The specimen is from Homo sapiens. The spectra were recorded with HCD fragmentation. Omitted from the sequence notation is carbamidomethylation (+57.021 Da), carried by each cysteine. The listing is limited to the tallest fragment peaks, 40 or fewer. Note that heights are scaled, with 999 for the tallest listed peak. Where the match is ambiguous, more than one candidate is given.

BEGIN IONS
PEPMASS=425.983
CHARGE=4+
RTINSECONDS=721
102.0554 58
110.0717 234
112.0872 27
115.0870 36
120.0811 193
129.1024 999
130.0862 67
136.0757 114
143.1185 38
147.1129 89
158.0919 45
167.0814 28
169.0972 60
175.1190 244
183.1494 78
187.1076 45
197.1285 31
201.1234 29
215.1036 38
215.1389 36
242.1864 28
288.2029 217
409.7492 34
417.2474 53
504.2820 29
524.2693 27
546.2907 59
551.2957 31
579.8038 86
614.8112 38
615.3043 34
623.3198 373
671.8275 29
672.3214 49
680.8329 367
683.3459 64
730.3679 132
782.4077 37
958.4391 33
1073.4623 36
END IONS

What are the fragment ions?
102.0554 -> imm E; 110.0717 -> imm H; 112.0872 -> imm R-NH3; 136.0757 -> imm Y; 158.0919 -> y1-NH3; 175.1190 -> y1; 187.1076 -> int. VD-CO; 215.1036 -> int. VD; 242.1864 -> b2; 288.2029 -> y2; 417.2474 -> y3; 546.2907 -> y4; 551.2957 -> y8^2; 579.8038 -> y9^2; 614.8112 -> y10-NH3^2; 623.3198 -> y10^2; 671.8275 -> y11-H2O^2; 672.3214 -> y11-NH3^2; 680.8329 -> y11^2; 683.3459 -> y5; 730.3679 -> y12^2; 782.4077 -> y6

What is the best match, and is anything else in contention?
IKVDSGYRVHEELR
Assignment confidence: 99%

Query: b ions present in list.
b2.

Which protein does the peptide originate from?
Neutral alpha-glucosidase AB (GANAB, Q14697), residues 471 to 484.